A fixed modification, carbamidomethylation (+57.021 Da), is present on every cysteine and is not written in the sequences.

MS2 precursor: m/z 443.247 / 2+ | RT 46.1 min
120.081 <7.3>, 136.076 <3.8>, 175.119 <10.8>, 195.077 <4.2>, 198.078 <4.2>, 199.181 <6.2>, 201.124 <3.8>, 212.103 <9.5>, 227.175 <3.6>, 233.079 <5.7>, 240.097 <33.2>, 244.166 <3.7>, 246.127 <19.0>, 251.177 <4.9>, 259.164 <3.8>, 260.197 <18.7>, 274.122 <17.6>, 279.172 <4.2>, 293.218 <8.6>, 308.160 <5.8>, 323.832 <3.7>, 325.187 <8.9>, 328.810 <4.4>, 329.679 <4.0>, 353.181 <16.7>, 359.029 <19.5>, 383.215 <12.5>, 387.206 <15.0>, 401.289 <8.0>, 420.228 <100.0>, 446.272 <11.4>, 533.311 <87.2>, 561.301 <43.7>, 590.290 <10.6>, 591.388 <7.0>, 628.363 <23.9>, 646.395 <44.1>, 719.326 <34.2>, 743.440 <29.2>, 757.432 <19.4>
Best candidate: (-17.03)-QQLLCLK (prob. 95%)
Modified residues: cyclisation to pyroglutamate on the N-terminus | Calculated monoisotopic mass: 884.4790 Da | Intensity explained: 59% | Bond coverage: 4 of 6 | Source protein: Eukaryotic translation initiation factor 3 subunit L (CHLRE_17g697450v5, A0A2K3CNQ0) | Protein's organism: Chlamydomonas reinhardtii | Precursor neutral mass: 884.479 Da | Stretches of unproven order: Q1-Q2, L6-K7
Labelled peaks:
  199.181 internal-LL-CO
  212.103 a2
  227.175 internal-LL
  240.097 b2
  246.127 internal-LC-CO
  260.197 y2
  274.122 internal-LC
  325.187 a3
  353.181 b3
  387.206 internal-LLC
  420.228 y3
  533.311 y4
  646.395 y5
  757.432 y6-NH3

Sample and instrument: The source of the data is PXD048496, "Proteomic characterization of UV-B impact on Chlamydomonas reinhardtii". Sample source (organism): Chlamydomonas reinhardtii. Experimental condition: material: cells, membrane-enriched pellet; treatment: control (UV-B blocked); time: 16 h; medium: High Salt Medium. Digestion: trypsin. Note that the instrument was Q Exactive HF.